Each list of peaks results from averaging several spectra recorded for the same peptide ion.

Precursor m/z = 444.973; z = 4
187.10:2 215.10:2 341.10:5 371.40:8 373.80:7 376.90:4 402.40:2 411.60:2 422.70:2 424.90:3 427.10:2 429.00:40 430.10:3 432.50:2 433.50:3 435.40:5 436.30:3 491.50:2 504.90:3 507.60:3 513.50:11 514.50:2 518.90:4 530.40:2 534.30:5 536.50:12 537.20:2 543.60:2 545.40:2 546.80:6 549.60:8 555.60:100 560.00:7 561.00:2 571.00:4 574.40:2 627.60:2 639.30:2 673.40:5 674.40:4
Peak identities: 545.40 y5+, 371.40 y7++, 513.50 y9++, 536.50 y14+++, 555.60 y15+++, 518.90 b9++
First choice: IGSHEIDM(ox)HPVNGQVK, 98%
Modified residues: oxidation on M8
Elemental formula: C75H121N23O25S
Matched intensity: 48%
Bond coverage: 5 of 15

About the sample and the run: This one is from Gallus gallus. Fragmentation was carried out by CID. The fragment scans are low resolution (about ±0.5 m/z).